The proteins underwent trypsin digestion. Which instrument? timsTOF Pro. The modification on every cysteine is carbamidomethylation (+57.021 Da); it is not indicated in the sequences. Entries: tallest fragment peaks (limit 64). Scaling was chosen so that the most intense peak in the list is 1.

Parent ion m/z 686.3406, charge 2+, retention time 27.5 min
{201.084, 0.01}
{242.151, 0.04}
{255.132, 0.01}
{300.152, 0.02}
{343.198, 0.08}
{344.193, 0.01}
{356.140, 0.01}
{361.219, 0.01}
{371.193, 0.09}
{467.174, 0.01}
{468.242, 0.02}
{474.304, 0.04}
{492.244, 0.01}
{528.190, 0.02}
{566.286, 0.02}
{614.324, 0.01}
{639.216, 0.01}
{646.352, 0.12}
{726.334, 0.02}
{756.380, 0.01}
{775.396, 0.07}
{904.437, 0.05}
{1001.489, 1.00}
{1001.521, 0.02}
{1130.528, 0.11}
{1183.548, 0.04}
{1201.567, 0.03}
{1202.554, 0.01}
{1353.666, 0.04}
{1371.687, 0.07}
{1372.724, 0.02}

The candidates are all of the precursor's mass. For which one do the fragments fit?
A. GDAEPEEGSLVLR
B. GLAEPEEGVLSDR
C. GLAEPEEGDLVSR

C - GLAEPEEGDLVSR. Per candidate, the matched b and y ions number 0 for A, 10 for B and 12 for C.

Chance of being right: 99%
Marked peaks: 242.151 -> b3; 343.198 -> a4; 344.193 -> y3-NH3; 361.219 -> y3; 371.193 -> b4; 468.242 -> b5; 474.304 -> y4; 492.244 -> y9-H2O++; 528.190 -> internal PEEGD; 646.352 -> y6; 726.334 -> b7; 775.396 -> y7; 904.437 -> y8; 1001.489 -> y9; 1130.528 -> y10; 1183.548 -> y11-H2O; 1201.567 -> y11